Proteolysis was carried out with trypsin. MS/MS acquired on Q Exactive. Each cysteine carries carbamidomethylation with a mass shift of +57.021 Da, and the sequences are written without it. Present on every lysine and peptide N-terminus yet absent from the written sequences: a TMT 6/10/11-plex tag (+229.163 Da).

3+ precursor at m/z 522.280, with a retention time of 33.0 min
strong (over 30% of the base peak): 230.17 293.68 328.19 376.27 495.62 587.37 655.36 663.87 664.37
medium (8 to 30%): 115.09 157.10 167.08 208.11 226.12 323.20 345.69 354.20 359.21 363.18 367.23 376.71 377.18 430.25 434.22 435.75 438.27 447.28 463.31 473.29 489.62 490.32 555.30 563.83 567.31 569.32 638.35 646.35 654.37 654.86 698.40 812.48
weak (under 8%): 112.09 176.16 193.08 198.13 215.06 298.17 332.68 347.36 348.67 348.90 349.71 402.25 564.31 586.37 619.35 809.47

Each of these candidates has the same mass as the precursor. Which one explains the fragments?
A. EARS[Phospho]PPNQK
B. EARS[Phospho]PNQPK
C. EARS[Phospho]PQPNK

C: EARS[Phospho]PQPNK.

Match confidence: near certain, 99%
Ions assigned: y(3) (587.37), intact tag (230.17), b(4)-H3PO4 2+ (328.19), y(1) (376.27), b(3) 2+ (293.68), b(1) (359.21), y(2) (490.32), b(2) (430.25), y(4)-NH3 (698.40), b(3)-NH3 (569.32), b(5)-H3PO4 2+ (376.71), b(4) 2+ (377.18), parent-H3PO4 3+ (489.62), y(5) (812.48), y(2)-NH3 (473.29), internal PQ (226.12), y(4)-NH3 2+ (349.71), immonium R-NH3 (112.09), a(2) (402.25)